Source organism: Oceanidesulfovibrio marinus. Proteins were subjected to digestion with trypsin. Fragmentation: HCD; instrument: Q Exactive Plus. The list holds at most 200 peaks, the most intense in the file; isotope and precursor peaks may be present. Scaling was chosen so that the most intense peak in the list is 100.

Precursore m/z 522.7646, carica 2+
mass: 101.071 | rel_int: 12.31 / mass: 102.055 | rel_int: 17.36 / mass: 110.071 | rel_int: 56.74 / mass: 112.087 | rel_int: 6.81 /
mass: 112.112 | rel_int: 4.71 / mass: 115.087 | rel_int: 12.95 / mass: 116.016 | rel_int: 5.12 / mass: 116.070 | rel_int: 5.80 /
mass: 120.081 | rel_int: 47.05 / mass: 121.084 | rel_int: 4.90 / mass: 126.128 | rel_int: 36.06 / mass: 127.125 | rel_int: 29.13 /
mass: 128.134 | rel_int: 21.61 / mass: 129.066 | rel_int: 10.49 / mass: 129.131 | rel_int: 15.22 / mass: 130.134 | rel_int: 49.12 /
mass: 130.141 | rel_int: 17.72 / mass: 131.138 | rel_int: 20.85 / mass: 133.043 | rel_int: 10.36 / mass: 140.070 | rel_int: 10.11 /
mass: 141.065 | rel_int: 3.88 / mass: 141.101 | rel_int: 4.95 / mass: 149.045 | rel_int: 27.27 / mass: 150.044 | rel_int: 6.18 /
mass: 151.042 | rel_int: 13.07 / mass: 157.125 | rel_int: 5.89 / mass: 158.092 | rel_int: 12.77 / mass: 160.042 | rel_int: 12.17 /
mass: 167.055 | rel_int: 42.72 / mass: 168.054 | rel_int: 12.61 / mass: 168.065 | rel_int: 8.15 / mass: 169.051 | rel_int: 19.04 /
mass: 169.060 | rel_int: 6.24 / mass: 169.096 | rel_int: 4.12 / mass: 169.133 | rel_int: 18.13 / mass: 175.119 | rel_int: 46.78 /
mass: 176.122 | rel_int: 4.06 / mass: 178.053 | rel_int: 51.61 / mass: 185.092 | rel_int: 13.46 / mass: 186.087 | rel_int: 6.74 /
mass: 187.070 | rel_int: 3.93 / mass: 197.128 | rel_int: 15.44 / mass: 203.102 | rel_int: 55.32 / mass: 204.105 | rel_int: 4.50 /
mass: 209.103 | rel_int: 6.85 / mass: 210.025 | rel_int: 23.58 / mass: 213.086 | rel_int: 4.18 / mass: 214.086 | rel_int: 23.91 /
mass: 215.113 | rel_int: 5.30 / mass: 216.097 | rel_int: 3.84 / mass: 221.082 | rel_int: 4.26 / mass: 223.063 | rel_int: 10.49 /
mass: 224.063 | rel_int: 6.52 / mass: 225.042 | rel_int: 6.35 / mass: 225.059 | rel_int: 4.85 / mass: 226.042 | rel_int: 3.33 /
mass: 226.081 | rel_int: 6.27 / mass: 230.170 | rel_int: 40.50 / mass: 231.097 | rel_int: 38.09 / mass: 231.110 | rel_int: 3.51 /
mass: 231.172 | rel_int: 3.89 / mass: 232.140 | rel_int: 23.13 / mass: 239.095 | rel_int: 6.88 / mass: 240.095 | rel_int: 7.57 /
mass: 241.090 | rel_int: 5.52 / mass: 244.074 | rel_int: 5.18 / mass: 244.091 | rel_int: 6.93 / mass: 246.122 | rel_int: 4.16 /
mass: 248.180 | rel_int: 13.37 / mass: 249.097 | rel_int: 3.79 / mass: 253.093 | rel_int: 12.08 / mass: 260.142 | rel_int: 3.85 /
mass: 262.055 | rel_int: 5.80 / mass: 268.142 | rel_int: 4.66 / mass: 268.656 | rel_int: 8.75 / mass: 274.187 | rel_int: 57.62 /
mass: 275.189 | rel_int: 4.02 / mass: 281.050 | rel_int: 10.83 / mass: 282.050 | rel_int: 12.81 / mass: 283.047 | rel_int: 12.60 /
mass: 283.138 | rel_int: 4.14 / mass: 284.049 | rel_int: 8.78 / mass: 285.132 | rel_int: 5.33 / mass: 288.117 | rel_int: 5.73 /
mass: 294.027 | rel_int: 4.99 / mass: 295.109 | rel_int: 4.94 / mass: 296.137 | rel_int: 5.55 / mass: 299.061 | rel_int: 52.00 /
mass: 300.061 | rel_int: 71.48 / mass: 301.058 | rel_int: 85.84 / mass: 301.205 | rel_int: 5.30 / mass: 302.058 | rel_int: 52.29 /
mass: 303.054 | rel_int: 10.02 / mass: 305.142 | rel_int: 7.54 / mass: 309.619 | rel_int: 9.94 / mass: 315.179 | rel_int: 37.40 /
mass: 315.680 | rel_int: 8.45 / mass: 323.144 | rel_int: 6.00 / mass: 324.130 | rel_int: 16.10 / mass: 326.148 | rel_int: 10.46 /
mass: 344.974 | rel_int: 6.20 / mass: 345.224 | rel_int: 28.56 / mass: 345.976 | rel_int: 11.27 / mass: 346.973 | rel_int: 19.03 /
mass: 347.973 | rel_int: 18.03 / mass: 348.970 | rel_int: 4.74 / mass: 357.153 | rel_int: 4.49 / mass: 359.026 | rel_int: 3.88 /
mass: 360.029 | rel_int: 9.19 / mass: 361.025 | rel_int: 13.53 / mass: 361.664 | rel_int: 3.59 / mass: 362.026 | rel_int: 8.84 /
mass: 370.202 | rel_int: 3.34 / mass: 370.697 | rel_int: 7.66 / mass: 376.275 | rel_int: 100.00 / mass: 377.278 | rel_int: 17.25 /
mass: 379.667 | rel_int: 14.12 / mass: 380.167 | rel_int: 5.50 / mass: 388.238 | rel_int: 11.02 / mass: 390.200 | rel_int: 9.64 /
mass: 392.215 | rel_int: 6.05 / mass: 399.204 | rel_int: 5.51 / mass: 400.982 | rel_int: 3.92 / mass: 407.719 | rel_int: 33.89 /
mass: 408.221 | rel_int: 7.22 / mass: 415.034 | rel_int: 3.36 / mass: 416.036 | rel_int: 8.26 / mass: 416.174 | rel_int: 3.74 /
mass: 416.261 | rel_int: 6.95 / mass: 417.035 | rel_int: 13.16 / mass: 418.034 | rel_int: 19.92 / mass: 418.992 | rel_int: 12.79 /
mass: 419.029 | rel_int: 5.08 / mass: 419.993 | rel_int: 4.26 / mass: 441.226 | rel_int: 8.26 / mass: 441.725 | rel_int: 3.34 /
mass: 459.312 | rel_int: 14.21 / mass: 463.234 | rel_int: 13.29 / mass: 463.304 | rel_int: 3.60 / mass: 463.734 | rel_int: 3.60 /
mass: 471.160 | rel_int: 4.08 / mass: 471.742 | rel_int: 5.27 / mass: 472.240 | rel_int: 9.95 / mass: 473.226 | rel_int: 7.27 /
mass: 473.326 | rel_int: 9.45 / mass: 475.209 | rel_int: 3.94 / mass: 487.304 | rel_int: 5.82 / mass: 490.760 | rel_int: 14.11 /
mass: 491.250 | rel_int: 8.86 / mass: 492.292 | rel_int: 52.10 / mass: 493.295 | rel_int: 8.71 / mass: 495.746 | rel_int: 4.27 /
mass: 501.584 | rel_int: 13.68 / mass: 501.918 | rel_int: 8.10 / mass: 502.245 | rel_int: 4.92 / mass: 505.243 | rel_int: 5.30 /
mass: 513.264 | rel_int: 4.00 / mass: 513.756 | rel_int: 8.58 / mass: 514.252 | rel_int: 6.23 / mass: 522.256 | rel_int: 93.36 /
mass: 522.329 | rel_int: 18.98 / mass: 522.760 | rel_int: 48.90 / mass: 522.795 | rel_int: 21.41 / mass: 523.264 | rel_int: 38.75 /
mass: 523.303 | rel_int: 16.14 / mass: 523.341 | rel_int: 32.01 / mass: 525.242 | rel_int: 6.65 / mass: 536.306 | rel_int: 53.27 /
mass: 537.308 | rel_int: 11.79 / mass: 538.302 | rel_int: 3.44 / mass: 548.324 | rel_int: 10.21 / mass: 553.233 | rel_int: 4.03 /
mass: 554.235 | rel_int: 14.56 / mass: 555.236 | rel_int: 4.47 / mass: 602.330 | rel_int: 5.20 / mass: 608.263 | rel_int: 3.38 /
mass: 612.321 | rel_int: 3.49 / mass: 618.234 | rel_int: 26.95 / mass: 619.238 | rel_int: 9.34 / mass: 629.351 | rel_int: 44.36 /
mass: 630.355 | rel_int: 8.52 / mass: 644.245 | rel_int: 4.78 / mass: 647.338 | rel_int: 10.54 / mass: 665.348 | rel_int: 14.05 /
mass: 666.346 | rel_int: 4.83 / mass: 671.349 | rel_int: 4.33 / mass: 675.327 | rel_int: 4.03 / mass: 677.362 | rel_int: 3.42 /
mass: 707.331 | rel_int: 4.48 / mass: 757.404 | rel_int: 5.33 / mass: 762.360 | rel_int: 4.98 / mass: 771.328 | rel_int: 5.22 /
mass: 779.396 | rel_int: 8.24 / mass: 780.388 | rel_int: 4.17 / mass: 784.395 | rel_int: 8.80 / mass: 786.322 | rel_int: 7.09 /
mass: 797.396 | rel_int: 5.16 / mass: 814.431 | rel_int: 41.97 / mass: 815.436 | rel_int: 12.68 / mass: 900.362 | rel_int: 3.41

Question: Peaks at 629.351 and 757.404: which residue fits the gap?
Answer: The two peaks differ by 128.053; this matches glutamine (Q), residue mass 128.059.

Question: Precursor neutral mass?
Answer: Evaluating 2 × (m/z − 1.00728) gives 1043.515 Da.

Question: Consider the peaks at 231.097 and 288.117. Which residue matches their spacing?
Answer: The spacing of 57.020 matches glycine (G), whose residue mass is 57.021.

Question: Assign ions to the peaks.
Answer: 110.071 (immonium H), 203.102 (a_2), 492.292 (y_4), 130.134 (reporter ion), 120.081 (immonium F), 175.119 (y_1), 629.351 (y_5), 814.431 (y_7), 231.097 (b_2), 315.179 (y_5^2+), 126.128 (reporter ion), 407.719 (y_7^2+), 127.125 (reporter ion), 345.224 (y_3), 232.140 (y_2), 128.134 (reporter ion), 131.138 (reporter ion), 130.141 (reporter ion), 102.055 (immonium E), 129.131 (reporter ion), 463.234 (y_8-H2O^2+), 158.092 (y_1-NH3), 815.436 (y_7 isotope), 101.071 (immonium Q), 472.240 (y_8^2+), 493.295 (y_4 isotope), 513.756 (prec-H2O^2+), 630.355 (y_5 isotope), 315.680 (y_5^2+ isotope), 370.697 (y_6-NH3^2+), 408.221 (y_7^2+ isotope), 112.087 (immonium R-NH3), 525.242 (a_5), 323.144 (internal GQH), 288.117 (b_3), 399.204 (y_7-NH3^2+), 757.404 (y_6), 215.113 (y_2-NH3), 121.084 (immonium F isotope), 204.105 (a_2 isotope), 213.086 (b_2-H2O), 176.122 (y_1 isotope), 553.233 (b_5), 416.174 (b_4), 463.734 (y_8-H2O^2+ isotope), 612.321 (y_5-NH3)

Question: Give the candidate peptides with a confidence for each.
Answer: TEGQHFLGR 0.99